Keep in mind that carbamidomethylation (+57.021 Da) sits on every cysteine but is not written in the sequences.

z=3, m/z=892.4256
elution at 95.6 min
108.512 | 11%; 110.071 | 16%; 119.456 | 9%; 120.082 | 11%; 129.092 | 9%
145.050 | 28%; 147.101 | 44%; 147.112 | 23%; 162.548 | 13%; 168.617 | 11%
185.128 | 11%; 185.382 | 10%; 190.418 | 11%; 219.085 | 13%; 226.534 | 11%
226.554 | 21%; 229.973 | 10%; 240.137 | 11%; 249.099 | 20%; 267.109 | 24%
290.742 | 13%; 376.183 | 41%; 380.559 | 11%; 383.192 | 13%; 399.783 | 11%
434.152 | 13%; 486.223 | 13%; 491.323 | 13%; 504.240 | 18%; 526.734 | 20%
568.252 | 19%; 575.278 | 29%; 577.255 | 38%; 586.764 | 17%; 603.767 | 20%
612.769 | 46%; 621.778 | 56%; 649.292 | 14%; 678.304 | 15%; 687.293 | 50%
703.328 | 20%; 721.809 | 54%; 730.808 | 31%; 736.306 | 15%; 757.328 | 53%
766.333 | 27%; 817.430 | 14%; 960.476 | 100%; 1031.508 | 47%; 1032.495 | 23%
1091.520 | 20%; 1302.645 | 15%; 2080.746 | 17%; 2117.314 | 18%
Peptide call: EHGPEHPNTATAMSALAGSLQAQGGDK
Probability correct: 0.99
PTMs: none | Chemical formula: C110H175N35O41S | Calculated mass: 2674.2405 Da | Precursor mass error: +5.4 ppm | Matched intensity: 61% | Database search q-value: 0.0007 | From protein: AAA+ ATPase domain-containing protein (CHLRE_17g747247v5, A0A2K3CS49) | Taxon: Chlamydomonas reinhardtii | Observed mass: 2674.255 Da | Stretches of unproven order: E1-H2, G3-H6, P7-A12, G18-L20, G24-D26
Annotation:
960.476: y10+
621.778: b12++
721.809: b14-H2O++
757.328: b15-H2O++
687.293: b6+
1031.508: y11+
612.769: b12-H2O++
376.183: y4+
577.255: b11-H2O++
730.808: b14++
575.278: y6+
766.333: b15++
267.109: b2+
147.112: y1+
703.328: y7+
526.734: b10-H2O++
249.099: b2-H2O+
504.240: y5+
110.071: immonium H
1302.645: y14+
486.223: y5-H2O+
185.128: AL internal

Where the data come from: Sample from Chlamydomonas reinhardtii. For digestion, trypsin was used. Acquisition details: instrument Q Exactive HF, fragmentation HCD.